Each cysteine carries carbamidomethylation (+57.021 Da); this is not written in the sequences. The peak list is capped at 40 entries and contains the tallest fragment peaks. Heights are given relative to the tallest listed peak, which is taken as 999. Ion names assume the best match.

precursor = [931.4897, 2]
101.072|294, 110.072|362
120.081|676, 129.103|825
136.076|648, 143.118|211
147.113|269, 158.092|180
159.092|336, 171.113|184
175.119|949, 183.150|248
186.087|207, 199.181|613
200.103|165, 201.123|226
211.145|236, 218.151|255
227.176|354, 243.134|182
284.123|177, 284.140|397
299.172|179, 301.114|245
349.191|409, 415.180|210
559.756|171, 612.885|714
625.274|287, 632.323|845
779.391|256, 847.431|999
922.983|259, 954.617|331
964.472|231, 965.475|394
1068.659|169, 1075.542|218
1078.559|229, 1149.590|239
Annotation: 136.08 imm Y, 158.09 y1-NH3, 175.12 y1, 200.10 b3, 559.76 b10++, 612.89 y10++, 625.27 b11++, 922.98 prec-NH3++, 954.62 y8, 1068.66 y9
Match: AAGYCDRNPLMLVILR - very likely, 90%
Mods: only the fixed ones
Theoretical neutral mass: 1860.9702 Da
Share of listed intensity explained: 27%
Backbone bonds with an ion: 7 of 15
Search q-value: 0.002
Order not fixed by the main ion series: A1-G3, Y4-D6, P9-L10, L12-L15

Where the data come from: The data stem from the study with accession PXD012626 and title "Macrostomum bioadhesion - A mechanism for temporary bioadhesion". The sample was prepared from Macrostomum lignano. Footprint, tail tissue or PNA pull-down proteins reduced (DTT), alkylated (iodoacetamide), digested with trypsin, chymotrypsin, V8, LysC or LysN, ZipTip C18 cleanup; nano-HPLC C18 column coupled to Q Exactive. Recorded for this sample: strain: DV1. Protein digestion was performed with trypsin. Acquisition: HCD on Q Exactive.